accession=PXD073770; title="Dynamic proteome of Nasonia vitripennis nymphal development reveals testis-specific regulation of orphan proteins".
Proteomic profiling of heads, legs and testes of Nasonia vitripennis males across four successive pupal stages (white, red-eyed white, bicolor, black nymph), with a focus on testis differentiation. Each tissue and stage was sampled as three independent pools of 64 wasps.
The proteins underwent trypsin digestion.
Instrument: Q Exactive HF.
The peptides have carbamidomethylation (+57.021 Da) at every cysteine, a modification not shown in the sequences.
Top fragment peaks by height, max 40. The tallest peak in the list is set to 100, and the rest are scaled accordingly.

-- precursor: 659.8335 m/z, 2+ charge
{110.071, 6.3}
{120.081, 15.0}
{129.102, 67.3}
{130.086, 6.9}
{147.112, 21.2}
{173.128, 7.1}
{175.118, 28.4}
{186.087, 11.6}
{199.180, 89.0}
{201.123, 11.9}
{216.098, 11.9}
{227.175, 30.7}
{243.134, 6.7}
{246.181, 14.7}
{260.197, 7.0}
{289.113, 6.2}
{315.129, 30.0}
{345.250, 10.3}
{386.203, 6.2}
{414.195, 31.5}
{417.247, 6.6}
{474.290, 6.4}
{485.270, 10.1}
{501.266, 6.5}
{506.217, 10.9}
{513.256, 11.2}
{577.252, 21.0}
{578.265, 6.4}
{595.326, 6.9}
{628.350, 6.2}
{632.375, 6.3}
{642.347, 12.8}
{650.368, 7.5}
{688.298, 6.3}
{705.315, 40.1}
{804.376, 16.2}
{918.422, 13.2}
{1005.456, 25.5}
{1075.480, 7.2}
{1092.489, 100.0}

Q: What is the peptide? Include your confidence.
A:
#1 LISSNVQASRDE (near certain, 99%)

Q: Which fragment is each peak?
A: y10 at 1092.489, a2 at 199.180, y6 at 705.315, b2 at 227.175, y9 at 1005.456, y5 at 577.252, y7 at 804.376, y8 at 918.422, internal IS at 201.123, y4 at 506.217, internal IS-28 at 173.128, internal SSN at 289.113, internal VQAS at 386.203

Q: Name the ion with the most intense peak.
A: The ion y10 gives the peak at m/z 1092.489; it corresponds to the last 10 residues (SSNVQASRDE), charge 1+.

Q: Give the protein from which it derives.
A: Large ribosomal subunit protein mL52 (100116448, A0A7M7G741), residues 125 to 136.

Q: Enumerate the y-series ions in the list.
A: y4, y5, y6, y7, y8, y9 and y10.